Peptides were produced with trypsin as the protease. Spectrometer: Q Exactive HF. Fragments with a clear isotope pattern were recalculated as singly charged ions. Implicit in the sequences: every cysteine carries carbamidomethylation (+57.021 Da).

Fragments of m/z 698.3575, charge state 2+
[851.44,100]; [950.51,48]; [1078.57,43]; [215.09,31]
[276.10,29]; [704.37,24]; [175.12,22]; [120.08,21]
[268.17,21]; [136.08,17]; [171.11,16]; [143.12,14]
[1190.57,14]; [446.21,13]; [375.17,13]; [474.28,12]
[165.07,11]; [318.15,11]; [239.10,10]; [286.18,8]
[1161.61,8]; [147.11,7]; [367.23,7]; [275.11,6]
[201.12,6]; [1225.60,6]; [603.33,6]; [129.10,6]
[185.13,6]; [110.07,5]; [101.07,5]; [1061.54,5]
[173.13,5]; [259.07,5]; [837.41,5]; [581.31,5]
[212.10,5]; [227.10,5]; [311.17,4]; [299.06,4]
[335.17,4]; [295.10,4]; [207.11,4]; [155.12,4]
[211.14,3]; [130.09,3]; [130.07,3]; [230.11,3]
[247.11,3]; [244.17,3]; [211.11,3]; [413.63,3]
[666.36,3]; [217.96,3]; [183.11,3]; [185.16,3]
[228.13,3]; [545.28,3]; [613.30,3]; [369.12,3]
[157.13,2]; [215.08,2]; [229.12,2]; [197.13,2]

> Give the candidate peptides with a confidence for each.
1. AVM[+15.9949]QVFTEWLR - 99%

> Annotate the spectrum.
{"851.44": "y6", "950.51": "y7", "1078.57": "y8", "276.10": "int M[+15.9949]Q", "704.37": "y5", "175.12": "y1", "120.08": "immonium F", "171.11": "b2", "143.12": "a2", "446.21": "b4", "375.17": "int VM[+15.9949]Q", "474.28": "y3", "318.15": "b3", "1161.61": "y9-CH4SO", "1225.60": "y9", "603.33": "y4", "101.07": "immonium Q", "1061.54": "y8-NH3", "581.31": "y9-CH4SO 2+", "247.11": "int VM[+15.9949]", "666.36": "prec-CH4SO 2+", "228.13": "int QV", "545.28": "b5", "613.30": "y9 2+"}

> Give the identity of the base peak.
The identity of the m/z 851.44 peak is y6: the last 6 residues (FTEWLR), charge 1+.

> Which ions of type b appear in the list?
b2, b3, b4 and b5.